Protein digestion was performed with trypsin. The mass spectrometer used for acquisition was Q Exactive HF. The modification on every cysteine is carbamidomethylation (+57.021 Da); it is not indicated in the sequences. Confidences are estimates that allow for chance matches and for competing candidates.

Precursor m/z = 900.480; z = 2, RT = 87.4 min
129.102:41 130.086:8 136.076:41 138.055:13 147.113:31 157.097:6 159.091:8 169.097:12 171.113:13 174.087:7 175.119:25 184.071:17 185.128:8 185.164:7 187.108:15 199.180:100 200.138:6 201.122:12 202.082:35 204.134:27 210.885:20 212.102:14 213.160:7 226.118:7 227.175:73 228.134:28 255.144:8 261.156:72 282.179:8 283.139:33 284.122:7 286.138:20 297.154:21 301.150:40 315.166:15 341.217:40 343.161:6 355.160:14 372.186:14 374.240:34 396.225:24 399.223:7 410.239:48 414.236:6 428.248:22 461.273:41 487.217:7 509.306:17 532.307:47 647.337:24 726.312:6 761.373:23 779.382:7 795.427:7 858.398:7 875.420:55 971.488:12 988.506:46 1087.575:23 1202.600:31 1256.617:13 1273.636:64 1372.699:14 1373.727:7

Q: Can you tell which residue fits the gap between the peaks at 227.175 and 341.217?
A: The gap comes to 114.042. The residue that fits is asparagine (N), residue mass 114.043.

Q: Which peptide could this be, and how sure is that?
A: LINSVADVINNDASIGGK
Reliability: very high, 99%

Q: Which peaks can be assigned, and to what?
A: 147.113 y(1); 204.134 y(2); 261.156 y(3); 374.240 y(4); 461.273 y(5); 532.307 y(6); 647.337 y(7); 761.373 y(8); 875.420 y(9); 988.506 y(10); 1087.575 y(11); 1202.600 y(12); 1273.636 y(13); 1372.699 y(14); 227.175 b(2); 341.217 b(3); 428.248 b(4); 129.102 y(1)-H2O; 130.086 y(1)-NH3; 187.108 y(2)-NH3; 858.398 y(9)-NH3; 971.488 y(10)-NH3; 1256.617 y(13)-NH3; 410.239 b(4)-H2O; 509.306 b(5)-H2O; 795.427 b(8)-NH3; 199.180 a(2); 171.113 internal-VA; 174.087 internal-NS-CO; 184.071 internal-NS-H2O; 185.164 internal-VI-CO; 200.138 internal-IN-CO; 201.122 internal-SI; 202.082 internal-NS; 213.160 internal-VI; 228.134 internal-IN; 283.139 internal-NSV-H2O; 286.138 internal-VAD; 297.154 internal-INS-H2O; 301.150 internal-NSV; 315.166 internal-INS; 372.186 internal-NSVA; 399.223 internal-ADVI; 414.236 internal-INSV

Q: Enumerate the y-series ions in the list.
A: y1, y2, y3, y4, y5, y6, y7, y8, y9, y10, y11, y12, y13 and y14.

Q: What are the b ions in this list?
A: b2, b3 and b4.